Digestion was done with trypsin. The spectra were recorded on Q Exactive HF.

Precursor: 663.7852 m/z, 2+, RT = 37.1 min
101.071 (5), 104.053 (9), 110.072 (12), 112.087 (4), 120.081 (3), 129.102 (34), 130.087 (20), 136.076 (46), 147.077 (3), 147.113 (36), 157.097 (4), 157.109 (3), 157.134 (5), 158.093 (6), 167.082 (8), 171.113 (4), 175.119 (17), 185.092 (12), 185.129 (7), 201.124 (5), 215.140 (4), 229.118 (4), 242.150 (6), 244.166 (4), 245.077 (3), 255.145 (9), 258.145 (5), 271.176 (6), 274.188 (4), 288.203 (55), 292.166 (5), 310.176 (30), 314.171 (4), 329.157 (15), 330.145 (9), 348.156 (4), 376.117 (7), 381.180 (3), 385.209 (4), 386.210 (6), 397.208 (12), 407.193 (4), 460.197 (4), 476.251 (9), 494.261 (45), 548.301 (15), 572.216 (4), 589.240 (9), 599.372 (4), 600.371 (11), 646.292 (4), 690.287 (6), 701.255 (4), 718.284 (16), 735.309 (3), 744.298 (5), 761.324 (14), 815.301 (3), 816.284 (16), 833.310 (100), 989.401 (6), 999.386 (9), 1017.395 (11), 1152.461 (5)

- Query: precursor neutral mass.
  1325.556 Da, the result of (m/z minus 1.00728) times 2.

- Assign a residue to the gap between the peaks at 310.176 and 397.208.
  The peaks are 87.032 apart, matching serine (S) with residue mass 87.032.

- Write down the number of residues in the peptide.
  It contains 11 residues.

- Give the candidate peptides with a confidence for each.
  RGDMEEDPSYK (0.99)

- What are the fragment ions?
  104.053  imm M
112.087  imm R-NH3
129.102  y1-H2O
130.087  y1-NH3
136.076  imm Y
147.113  y1
157.097  int PS-CO
167.082  int PS-H2O
185.092  int PS
245.077  int ED
292.166  y2-H2O
310.176  y2
329.157  b3
330.145  int PSY-H2O
348.156  int PSY
376.117  int DME
397.208  y3
460.197  b4
476.251  y4-H2O
494.261  y4
572.216  b5-NH3
589.240  b5
690.287  a6
701.255  b6-NH3
718.284  b6
815.301  b7-H2O
816.284  b7-NH3
833.310  b7
989.401  a9
999.386  b9-H2O
1017.395  b9
1152.461  y10-H2O

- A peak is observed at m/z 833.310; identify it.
  m/z 833.310 is identified as b7, representing the first 7 residues (RGDMEED), charge 1+.

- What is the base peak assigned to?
  The peak at m/z 833.310 is b7: the first 7 residues (RGDMEED), charge 1+.

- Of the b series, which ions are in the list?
  b3, b4, b5, b6, b7 and b9.